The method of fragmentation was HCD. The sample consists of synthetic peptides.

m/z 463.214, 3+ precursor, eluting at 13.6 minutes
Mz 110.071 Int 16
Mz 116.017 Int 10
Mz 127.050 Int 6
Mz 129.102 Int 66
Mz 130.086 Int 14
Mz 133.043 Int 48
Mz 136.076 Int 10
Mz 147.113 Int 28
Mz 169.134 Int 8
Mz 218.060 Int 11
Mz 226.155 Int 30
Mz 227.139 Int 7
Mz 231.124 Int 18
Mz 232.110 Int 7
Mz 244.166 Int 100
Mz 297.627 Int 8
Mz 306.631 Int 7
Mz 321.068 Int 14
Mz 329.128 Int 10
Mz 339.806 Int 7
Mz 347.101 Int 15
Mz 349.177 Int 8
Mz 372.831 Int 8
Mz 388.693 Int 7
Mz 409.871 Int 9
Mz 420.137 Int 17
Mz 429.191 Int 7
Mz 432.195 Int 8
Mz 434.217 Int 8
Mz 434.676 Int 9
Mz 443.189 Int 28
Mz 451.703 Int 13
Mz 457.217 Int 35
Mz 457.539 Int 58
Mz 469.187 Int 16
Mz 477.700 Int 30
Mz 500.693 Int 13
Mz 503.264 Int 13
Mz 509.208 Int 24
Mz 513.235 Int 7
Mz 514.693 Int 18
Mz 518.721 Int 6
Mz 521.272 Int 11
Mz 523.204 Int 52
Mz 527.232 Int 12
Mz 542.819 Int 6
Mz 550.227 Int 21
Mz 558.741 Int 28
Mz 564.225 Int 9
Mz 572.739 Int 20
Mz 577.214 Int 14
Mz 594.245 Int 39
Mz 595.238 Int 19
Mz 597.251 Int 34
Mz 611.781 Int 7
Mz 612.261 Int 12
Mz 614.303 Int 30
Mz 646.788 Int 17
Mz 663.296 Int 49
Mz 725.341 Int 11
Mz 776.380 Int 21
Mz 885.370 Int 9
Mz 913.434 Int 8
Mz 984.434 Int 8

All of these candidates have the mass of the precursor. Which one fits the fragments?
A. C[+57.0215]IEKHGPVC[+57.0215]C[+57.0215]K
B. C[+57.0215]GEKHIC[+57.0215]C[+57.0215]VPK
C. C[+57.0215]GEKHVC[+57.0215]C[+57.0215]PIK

Option B. Matched b and y ions: 5 for A, 18 for B and 11 for C.

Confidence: secure, 99%
Fragment ions: 147.113 -> y1; 244.166 -> y2; 503.264 -> y4; 663.296 -> y5; 776.380 -> y6; 388.693 -> y6(2+); 913.434 -> y7; 521.272 -> y8(2+); 614.303 -> y10(2+); 409.871 -> y10(3+); 218.060 -> b2; 347.101 -> b3; 612.261 -> b5; 306.631 -> b5(2+); 725.341 -> b6; 885.370 -> b7; 443.189 -> b7(2+); 523.204 -> b8(2+); 572.739 -> b9(2+); 129.102 -> y1-H2O; 130.086 -> y1-NH3; 226.155 -> y2-H2O; 227.139 -> y2-NH3; 594.245 -> b5-H2O; 297.627 -> b5-H2O(2+); 434.676 -> b7-NH3(2+); 514.693 -> b8-NH3(2+); 564.225 -> b9-NH3(2+); 133.043 -> a1; 457.539 -> p-NH3(3+); 321.068 -> C[+57.0215]C[+57.0215] internal; 420.137 -> C[+57.0215]C[+57.0215]V internal; 110.071 -> Imm-H